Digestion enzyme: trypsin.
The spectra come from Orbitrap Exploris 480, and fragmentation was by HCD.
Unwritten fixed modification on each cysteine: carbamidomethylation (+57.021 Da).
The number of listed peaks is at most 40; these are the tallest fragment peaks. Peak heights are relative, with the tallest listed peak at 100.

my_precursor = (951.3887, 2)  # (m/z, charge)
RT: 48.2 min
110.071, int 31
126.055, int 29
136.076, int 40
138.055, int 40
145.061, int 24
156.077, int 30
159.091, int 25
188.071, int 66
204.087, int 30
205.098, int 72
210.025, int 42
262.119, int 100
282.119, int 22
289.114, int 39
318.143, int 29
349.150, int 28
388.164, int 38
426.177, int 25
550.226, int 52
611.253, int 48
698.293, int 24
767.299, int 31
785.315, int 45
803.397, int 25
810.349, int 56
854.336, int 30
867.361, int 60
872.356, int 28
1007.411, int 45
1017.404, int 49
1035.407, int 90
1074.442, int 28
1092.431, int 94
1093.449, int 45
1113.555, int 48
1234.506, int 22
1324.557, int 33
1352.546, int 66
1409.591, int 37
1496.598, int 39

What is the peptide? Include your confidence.
  HGSGSGQSSSYGPYGSGSGW, confident

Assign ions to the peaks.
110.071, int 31 Imm-H
126.055, int 29 ?
136.076, int 40 Imm-Y
138.055, int 40 ?
145.061, int 24 int(GS)
156.077, int 30 ?
159.091, int 25 Imm-W
188.071, int 66 ?
204.087, int 30 ?
205.098, int 72 y1
210.025, int 42 ?
262.119, int 100 y2
282.119, int 22 b3
289.114, int 39 int(GSGS)
318.143, int 29 int(YGP)
349.150, int 28 y3
388.164, int 38 y4-H2O
426.177, int 25 b5
550.226, int 52 y6
611.253, int 48 b7
698.293, int 24 b8
767.299, int 31 b9-H2O
785.315, int 45 b9
803.397, int 25 ?
810.349, int 56 y8
854.336, int 30 b10-H2O
867.361, int 60 y9
872.356, int 28 b10
1007.411, int 45 a11
1017.404, int 49 b11-H2O
1035.407, int 90 b11
1074.442, int 28 b12-H2O
1092.431, int 94 b12
1093.449, int 45 ?
1113.555, int 48 ?
1234.506, int 22 ?
1324.557, int 33 a14
1352.546, int 66 b14
1409.591, int 37 b15
1496.598, int 39 b16

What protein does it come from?
Hornerin (HRNR, Q86YZ3), residues 1954 to 1973.

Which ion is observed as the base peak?
Peak at m/z 262.119, assigned y2: the last 2 residues (GW), charge 1+.